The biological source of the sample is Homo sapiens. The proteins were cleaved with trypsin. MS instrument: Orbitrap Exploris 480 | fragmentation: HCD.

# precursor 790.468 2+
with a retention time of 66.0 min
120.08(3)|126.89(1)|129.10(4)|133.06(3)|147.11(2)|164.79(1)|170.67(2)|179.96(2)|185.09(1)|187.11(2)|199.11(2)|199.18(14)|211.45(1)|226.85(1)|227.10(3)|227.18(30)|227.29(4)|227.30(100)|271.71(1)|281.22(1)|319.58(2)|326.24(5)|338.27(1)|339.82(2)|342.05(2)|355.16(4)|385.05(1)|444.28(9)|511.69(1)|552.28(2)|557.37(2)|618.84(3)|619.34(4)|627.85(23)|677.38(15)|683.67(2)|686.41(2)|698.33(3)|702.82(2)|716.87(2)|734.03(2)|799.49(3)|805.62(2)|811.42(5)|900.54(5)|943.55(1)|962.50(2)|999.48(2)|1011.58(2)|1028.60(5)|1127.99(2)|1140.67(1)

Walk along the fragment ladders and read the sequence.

Precursor m/z 790.468, charge 2+, neutral mass 1578.921 Da.

Series: y; read from: C-terminus; start: water plus a proton (19.018):
y1 147.11: +128.09 = K
y? 444.28: +297.17 = a stretch of undetermined residues
y? 557.37: +113.09 = L/I
y? 686.41: +129.04 = E
y? 799.49: +113.08 = L/I
y? 900.54: +101.05 = T
y? 1028.60: +128.06 = Q
Spacing between the final y ion and MH+: 551.33 = a stretch of undetermined residues

With a proton (1.007) as the starting point, the b ladder from the N-terminus reads:
b2 227.18: +226.17 = a mass that would fit L/I + L/I
b3 326.24: +99.06 = V

Joining the ladders at b 326.24 and y 1028.60: 226.10 = a gap that could be E + P

Reading, N- to C-terminus: {226.17}V{226.10}QTLEL{297.17}K (unresolved stretches are given as masses). L = Leu or Ile.

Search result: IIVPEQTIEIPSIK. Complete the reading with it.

The gap of 226.17 is II, calculated 226.168.
The gap of 226.10 is PE, calculated 226.095.
The gap of 297.17 is PSI, calculated 297.169.
Calculated mass 1578.923 Da; observed 1578.921 Da.

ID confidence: 0.99
Peaks accounted for:
* 147.11 = y(1) +K
* 444.28 = y(4) +PSI
* 557.37 = y(5) +I
* 686.41 = y(6) +E
* 799.49 = y(7) +I
* 900.54 = y(8) +T
* 1028.60 = y(9) +Q
* 627.85 = y(11)(2+) +PE
* 677.38 = y(12)(2+) +V
* 227.18 = b(2) +II
* 326.24 = b(3) +V
* 129.10 = y(1)-H2O
* 1011.58 = y(9)-NH3
* 618.84 = y(11)-H2O(2+)
* 619.34 = y(11)-NH3(2+)
* 199.18 = a(2)
* 185.09 = internal PS
* 199.11 = internal PE-CO
* 227.10 = internal PE
* 355.16 = internal PEQ
* 698.33 = internal PEQTIE